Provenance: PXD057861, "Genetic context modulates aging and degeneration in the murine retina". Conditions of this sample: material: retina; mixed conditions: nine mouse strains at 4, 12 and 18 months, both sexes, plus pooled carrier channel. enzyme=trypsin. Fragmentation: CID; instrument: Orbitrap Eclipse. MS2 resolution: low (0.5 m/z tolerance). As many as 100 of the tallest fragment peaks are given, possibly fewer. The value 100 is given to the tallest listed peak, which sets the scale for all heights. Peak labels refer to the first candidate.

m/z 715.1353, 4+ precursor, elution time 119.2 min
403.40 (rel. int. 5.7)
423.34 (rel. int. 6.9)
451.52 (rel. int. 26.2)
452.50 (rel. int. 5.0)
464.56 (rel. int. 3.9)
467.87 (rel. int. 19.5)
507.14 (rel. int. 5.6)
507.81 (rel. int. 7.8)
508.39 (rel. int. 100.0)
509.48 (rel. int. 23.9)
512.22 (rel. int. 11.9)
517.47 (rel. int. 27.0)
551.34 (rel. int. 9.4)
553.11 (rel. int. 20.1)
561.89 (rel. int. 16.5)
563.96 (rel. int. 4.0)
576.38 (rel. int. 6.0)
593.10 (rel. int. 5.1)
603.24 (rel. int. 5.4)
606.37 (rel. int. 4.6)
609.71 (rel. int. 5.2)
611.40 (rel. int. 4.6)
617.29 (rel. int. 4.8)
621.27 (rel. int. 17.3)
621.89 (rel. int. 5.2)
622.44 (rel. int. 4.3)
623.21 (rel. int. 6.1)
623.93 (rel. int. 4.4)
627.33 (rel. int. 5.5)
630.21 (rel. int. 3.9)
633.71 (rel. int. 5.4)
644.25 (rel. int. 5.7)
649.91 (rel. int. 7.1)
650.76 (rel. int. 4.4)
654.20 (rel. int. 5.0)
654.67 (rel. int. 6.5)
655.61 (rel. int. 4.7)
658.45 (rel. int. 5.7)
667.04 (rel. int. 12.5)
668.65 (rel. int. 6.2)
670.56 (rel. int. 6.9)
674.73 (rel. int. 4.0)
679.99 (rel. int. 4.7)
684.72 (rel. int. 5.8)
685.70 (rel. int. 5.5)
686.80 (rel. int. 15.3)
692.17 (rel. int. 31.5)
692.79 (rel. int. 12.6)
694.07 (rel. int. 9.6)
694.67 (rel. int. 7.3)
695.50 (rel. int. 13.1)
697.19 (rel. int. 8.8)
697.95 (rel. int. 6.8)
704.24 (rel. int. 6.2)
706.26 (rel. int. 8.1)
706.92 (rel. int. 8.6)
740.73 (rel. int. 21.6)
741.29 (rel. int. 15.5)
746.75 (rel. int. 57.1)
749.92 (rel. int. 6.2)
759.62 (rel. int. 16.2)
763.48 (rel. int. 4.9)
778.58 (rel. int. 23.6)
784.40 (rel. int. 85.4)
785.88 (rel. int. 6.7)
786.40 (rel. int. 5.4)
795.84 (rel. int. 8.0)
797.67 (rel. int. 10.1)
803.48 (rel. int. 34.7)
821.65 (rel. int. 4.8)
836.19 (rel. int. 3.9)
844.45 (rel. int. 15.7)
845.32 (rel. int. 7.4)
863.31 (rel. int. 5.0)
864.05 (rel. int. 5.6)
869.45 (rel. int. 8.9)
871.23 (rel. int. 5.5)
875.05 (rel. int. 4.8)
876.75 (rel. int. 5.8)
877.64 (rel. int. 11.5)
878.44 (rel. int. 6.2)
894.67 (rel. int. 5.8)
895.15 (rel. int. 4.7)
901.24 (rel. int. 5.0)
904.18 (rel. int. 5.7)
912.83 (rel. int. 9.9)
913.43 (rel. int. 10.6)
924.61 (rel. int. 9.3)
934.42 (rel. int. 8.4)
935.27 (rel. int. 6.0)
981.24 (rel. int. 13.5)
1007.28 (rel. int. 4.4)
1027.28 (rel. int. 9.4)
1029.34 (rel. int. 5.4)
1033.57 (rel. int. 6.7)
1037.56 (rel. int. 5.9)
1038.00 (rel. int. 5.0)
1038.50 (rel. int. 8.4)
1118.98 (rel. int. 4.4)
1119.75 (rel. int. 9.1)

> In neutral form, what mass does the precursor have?
That works out to 2856.512 Da: (m/z − 1.00728) × 4.

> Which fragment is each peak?
451.52 is y1, 508.39 is y2, 621.27 is y3, 784.40 is y4, 706.26 is y10²⁺, 877.64 is y13²⁺, 913.43 is y14²⁺, 551.34 is b2, 863.31 is b5, 934.42 is b6, 1033.57 is b7, 667.04 is b10²⁺, 759.62 is b12²⁺, 844.45 is b14²⁺, 924.61 is b15²⁺, 981.24 is b16²⁺, 452.50 is y1 iso1, 509.48 is y2 iso1, 935.27 is b6 iso1

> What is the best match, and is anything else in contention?
(tmtpro)-MDPTNAVANNNAAVC(cam)LLYLGK(tmtpro) 99%

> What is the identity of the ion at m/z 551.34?
m/z: 551.34 | Ion: b2 | Description: the first 2 residues (MD), charge 1+